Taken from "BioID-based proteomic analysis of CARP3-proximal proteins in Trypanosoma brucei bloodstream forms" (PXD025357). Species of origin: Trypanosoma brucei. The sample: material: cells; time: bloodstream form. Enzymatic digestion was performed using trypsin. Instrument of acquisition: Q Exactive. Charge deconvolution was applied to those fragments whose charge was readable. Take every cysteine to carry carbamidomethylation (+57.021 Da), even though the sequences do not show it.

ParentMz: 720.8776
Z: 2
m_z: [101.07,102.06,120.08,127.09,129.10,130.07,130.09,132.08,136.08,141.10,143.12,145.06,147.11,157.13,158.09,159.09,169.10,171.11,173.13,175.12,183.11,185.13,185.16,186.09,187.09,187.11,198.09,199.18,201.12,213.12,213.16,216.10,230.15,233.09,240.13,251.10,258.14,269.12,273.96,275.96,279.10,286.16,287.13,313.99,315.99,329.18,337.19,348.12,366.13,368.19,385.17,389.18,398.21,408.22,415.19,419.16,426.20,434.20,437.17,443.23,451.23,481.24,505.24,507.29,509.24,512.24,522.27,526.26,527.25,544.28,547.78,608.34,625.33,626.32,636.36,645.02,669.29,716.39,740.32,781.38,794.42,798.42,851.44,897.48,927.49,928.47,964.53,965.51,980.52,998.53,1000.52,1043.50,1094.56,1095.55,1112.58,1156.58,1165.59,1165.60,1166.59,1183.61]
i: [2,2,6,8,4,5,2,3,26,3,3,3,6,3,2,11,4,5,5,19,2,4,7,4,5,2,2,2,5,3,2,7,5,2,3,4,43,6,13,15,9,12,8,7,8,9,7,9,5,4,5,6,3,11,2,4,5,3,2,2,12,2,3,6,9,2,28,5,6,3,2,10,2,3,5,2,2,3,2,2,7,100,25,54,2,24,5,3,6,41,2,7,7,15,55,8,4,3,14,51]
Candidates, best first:
1. SGIANTVYIAFER, 0.99
Mods: none
Molecular formula: C65H101N17O20
Calculated monoisotopic mass: 1439.7409 Da
Mass error: -0.2 ppm
Matched intensity: 64%
Source protein: Sodium stibogluconate resistance protein (Tb07.27E10.660, Q57ZF5)
Position in protein: 223-235
Interpreted peaks: imm(E) = 102.06, imm(F) = 120.08, imm(Y) = 136.08, internal GI-CO = 143.12, b2 = 145.06, internal IA-CO = 157.13, y1-NH3 = 158.09, internal GI = 171.11, internal TV-CO = 173.13, y1 = 175.12, internal TV-H2O = 183.11, internal IA = 185.13, internal AN = 186.09, internal NT-H2O = 198.09, internal TV = 201.12, internal NT = 216.10, a3 = 230.15, b3-H2O = 240.13, b3 = 258.14, y2-NH3 = 287.13, b4 = 329.18, b5-NH3 = 426.20, y3-NH3 = 434.20, b5 = 443.23, y3 = 451.23, y4-NH3 = 505.24, y4 = 522.27, b6-H2O = 526.26, b6-NH3 = 527.25, b6 = 544.28, y9-H2O++ = 547.78, b7-H2O = 625.33, b7-NH3 = 626.32, y6-NH3 = 781.38, y6 = 798.42, y7 = 897.48, y8-H2O = 980.52, y8 = 998.53, y9-H2O = 1094.56, y9-NH3 = 1095.55, y9 = 1112.58, y10-H2O = 1165.60, y10-NH3 = 1166.59, y10 = 1183.61